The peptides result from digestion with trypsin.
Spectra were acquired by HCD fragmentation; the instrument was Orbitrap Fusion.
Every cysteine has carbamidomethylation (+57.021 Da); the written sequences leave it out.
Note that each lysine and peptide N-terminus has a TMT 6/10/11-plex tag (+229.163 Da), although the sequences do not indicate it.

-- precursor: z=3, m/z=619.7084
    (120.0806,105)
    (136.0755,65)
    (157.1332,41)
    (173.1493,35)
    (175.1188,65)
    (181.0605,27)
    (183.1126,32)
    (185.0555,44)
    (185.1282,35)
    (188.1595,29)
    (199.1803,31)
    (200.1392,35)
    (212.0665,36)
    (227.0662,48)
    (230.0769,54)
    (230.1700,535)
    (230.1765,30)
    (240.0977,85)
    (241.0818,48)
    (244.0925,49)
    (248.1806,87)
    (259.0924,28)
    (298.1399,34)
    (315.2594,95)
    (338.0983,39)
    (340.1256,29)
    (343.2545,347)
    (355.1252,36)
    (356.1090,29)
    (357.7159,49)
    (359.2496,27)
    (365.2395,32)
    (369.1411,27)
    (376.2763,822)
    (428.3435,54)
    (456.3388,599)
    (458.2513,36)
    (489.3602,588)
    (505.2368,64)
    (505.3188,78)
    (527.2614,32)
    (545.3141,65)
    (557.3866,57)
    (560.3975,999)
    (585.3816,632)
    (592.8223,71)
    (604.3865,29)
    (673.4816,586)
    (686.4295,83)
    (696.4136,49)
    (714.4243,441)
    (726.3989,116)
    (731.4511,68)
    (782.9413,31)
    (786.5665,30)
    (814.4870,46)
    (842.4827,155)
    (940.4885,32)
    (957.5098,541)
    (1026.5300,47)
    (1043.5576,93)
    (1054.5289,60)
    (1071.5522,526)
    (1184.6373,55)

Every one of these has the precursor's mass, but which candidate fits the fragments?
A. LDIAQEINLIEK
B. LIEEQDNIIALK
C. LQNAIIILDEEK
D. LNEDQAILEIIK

LIEEQDNIIALK, labeled B. Matched fragment ions of the b and y series: 3 for A, 13 for B, 3 for C and 3 for D.

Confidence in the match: confident, 99%
Marked peaks:
157.1332  internal IA-CO
185.1282  internal IA
230.0769  internal DN
230.1700  intact tag
241.0818  internal EE-H2O
244.0925  internal QD
259.0924  internal EE
315.2594  a1
343.2545  b1
359.2496  y1-NH3
376.2763  y1
428.3435  a2
456.3388  b2
489.3602  y2
557.3866  a3
560.3975  y3
585.3816  b3
673.4816  y4
686.4295  a4
696.4136  b4-H2O
714.4243  b4
786.5665  y5
814.4870  a5
842.4827  b5
940.4885  b6-NH3
957.5098  b6
1043.5576  a7
1054.5289  b7-NH3
1071.5522  b7
1184.6373  b8